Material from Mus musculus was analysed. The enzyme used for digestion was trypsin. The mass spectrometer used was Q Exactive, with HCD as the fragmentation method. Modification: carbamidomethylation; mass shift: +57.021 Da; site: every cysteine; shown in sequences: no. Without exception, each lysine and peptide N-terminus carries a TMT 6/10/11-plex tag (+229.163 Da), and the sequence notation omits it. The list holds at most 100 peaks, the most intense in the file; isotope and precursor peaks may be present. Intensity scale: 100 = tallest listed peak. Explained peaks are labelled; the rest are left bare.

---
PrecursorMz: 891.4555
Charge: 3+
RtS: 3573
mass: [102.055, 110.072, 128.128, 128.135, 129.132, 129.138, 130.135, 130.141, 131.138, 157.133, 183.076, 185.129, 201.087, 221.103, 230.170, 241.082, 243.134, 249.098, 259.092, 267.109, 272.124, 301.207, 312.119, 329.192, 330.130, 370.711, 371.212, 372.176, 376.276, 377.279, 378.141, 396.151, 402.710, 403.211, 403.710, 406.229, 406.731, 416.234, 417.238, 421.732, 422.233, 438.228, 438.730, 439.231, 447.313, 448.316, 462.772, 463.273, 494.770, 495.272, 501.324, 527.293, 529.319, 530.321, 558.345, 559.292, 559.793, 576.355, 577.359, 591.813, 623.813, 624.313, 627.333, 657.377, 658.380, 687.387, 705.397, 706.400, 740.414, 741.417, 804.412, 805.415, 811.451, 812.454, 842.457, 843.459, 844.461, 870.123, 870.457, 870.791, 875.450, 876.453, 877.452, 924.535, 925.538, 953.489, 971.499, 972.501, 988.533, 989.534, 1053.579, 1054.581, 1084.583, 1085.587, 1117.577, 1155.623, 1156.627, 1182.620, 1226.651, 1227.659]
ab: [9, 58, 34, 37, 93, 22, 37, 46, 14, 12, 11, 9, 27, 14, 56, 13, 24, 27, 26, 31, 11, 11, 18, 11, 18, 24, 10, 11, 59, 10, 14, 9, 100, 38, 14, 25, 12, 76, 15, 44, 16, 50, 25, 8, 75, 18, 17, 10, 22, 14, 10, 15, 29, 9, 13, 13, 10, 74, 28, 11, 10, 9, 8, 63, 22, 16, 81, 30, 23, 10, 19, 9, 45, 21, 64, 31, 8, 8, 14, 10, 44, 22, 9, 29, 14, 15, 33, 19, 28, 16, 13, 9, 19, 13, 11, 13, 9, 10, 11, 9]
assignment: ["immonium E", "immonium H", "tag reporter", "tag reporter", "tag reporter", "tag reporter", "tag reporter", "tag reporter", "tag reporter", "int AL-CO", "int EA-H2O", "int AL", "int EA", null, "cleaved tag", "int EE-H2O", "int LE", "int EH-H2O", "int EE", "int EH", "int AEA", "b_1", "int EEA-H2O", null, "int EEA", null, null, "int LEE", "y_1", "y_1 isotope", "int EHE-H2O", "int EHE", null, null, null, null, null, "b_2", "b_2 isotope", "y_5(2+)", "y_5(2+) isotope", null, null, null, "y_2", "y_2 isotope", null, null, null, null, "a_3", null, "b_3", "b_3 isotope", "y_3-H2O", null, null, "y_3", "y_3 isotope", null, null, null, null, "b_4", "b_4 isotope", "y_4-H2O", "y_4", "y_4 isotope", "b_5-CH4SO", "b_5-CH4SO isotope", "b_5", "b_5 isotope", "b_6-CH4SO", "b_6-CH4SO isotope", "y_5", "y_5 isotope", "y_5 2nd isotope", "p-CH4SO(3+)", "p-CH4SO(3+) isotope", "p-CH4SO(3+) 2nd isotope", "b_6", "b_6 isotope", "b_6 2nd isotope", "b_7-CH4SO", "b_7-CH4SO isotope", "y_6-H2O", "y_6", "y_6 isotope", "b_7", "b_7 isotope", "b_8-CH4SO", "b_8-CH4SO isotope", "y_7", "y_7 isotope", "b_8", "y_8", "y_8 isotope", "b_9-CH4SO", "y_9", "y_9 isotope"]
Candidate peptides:
* ADIQM[Oxidation]ALEEAEAALEHEEAK 99%
Error: +1.1 ppm
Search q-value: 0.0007
From protein: Myosin-3 (Myh3, P13541)
Position in protein: 1539-1558
Observed mass: 2671.345 Da
Stretches of unproven order: E9-E11